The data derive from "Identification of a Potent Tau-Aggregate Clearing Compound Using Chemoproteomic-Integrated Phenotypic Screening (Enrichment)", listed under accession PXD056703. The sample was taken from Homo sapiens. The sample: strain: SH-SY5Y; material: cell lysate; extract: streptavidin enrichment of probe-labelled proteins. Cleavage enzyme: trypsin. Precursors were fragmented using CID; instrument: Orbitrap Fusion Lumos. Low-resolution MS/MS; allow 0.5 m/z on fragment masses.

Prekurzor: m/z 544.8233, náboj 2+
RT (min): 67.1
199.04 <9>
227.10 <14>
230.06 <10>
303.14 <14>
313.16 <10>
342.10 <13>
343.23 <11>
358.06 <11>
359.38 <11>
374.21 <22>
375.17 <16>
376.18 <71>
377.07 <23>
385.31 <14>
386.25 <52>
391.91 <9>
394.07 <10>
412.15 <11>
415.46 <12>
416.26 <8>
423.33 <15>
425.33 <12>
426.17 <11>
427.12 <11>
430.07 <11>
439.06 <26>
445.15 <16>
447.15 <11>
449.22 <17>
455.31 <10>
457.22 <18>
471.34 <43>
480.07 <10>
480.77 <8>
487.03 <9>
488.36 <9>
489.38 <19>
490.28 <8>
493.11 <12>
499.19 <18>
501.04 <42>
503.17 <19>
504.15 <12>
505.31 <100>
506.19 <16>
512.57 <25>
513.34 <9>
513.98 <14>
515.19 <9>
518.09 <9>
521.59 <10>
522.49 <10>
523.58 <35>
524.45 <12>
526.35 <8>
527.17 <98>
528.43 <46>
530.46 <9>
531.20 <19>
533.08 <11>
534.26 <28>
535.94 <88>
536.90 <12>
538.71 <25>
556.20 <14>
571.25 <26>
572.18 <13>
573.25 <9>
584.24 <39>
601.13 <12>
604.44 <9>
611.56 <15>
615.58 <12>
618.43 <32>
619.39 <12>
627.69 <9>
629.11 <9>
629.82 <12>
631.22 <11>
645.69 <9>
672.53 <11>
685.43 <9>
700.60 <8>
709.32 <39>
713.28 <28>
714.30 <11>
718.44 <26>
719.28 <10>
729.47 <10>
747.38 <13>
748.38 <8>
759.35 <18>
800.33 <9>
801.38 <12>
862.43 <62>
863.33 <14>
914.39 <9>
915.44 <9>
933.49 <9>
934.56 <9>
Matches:
1. ILDELEK(+229.16) (prob. 75%)
2. LLDEIEK(+229.16) (prob. 20%)
Precursor neutral mass: 1087.632 Da
Interpreted peaks (top candidate): {"y2+": 505.31, "p-H2O++": 535.94, "y1+": 376.18, "y5+": 862.43, "b4+": 471.34, "b5+": 584.24, "y3+": 618.43, "b6+": 713.28, "y1+ M+1": 377.07, "y2+ M+1": 506.19, "y5+ M+1": 863.33, "b2+": 227.10, "b3+": 342.10, "y4+": 747.38, "y3+ M+1": 619.39, "b6+ M+1": 714.30}